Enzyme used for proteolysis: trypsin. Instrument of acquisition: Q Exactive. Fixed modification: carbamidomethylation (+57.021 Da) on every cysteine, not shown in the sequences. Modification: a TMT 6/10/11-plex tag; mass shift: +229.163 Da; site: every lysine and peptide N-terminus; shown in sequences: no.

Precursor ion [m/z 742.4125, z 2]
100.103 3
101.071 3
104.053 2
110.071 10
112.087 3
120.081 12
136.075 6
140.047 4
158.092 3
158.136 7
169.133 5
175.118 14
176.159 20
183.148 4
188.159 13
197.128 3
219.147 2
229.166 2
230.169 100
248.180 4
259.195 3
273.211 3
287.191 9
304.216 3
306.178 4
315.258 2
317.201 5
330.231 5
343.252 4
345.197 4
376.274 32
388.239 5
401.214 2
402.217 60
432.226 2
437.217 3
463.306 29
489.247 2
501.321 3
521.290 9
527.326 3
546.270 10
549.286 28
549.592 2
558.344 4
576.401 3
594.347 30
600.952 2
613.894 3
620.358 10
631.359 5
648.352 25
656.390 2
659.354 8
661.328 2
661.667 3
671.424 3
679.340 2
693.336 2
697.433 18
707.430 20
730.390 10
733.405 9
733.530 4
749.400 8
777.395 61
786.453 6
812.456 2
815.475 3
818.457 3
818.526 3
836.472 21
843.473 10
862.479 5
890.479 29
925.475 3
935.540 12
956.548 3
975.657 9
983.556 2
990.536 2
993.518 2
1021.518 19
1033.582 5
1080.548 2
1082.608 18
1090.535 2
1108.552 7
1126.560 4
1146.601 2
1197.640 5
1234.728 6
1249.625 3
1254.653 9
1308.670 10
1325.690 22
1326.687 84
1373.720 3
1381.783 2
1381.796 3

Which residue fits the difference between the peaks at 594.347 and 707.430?
A difference of 113.083 is observed; it matches leucine or isoleucine (L/I), residue mass 113.084.

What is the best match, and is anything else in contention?
GDFVEIMSK
Probability: 99%
Also possible: none in contention

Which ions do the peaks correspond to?
376.274: y1 +K
463.306: y2 +S
594.347: y3 +M
707.430: y4 +I
836.472: y5 +E
935.540: y6 +V
1082.608: y7 +F
1197.640: y8 +D
287.191: b1 +G
402.217: b2 +D
549.286: b3 +F
648.352: b4 +V
777.395: b5 +E
890.479: b6 +I
1021.518: b7 +M
1108.552: b8 +S
818.457: y5-H2O
1090.535: b8-H2O
259.195: a1
521.290: a3
620.358: a4
749.400: a5
862.479: a6
993.518: a7
733.405: precursor-H2O 2+
104.053: imm(M)
120.081: imm(F)
230.169: cleaved tag

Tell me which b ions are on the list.
b1, b2, b3, b4, b5, b6, b7 and b8.

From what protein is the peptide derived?
Persulfide dioxygenase ETHE1, mitochondrial (NEMVEDRAFT_v1g184895, A7S2J6), residues 201 to 209.

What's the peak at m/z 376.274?
The ion y1 gives the peak at m/z 376.274; it corresponds to the last residue (K), charge 1+.